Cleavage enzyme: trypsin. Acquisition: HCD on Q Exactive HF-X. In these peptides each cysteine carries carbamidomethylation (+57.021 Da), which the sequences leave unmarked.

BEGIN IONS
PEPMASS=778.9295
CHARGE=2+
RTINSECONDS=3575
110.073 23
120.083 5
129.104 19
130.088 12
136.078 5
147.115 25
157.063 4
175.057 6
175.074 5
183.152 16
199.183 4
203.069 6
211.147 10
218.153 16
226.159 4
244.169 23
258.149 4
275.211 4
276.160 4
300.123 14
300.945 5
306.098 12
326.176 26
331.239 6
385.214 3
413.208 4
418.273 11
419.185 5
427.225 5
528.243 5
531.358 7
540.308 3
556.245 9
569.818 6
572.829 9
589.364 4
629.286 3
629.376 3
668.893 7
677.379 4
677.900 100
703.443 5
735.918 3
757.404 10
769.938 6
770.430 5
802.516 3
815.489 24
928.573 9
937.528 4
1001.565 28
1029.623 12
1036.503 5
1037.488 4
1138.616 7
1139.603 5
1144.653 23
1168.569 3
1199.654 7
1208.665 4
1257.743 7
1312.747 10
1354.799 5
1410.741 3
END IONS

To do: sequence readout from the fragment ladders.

Precursor m/z 778.9295 at 2+ works out to 1555.844 Da neutral mass.

The y-ion series, read from the C-terminus, with a start of 19.018 (water plus a proton):
y1 147.115: +128.097 = K
y2 218.153: +71.038 = A
y3 331.239: +113.086 = L/I
y4 418.273: +87.034 = S
y5 531.358: +113.085 = L/I
y7 815.489: +284.131 = maybe F + H; order not shown
y8 928.573: +113.084 = L/I
y9 1029.623: +101.050 = T
y10 1144.653: +115.030 = D
y11 1257.743: +113.090 = L/I
y12 1354.799: +97.056 = P
Delta (MH+ - last y): 202.05 = maybe D + S; order not shown

Stepping through the b ions from the N-terminus, beginning from a proton (1.007):
b2 203.069: +202.062 = maybe A + M, or D + S; order not shown
b3 300.123: +97.054 = P
b4 413.208: +113.085 = L/I
b5 528.243: +115.035 = D
b6 629.286: +101.043 = T
b 1410.741: +781.455 = unidentified residues
Between the last b ion and the whole peptide (MH+ - H2O): 128.10 = K

Combined: <gap 202.062>PLDTL<gap 284.131>LSLAK. These steps give only the mass of each gap. Read L as L or I.

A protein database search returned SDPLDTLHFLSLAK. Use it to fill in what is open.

SD weighs 202.059, for the gap of 202.062.
HF weighs 284.127, for the gap of 284.131.
Peptide mass: 1555.825 Da (calculated).

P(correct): 0.99
Peak labels:
y12²⁺ 677.900
int. DPL 326.176
y1 147.115
y7 815.489
immonium H 110.073
y10 1144.653
y1-H2O 129.104
y2 218.153
int. PL-CO 183.152
b3 300.123
y9 1029.623
y1-NH3 130.088
y4 418.273
int. PL 211.147
y10²⁺ 572.829
y8 928.573
y5 531.358
y11 1257.743
y12-H2O²⁺ 668.893
b2 203.069
y3 331.239
immonium F 120.083
b5 528.243
a2 175.074
y12 1354.799
int. PLDT 427.225
b4 413.208
a4 385.214
y11²⁺ 629.376
b13 1410.741
b6 629.286
int. PLDTL 540.308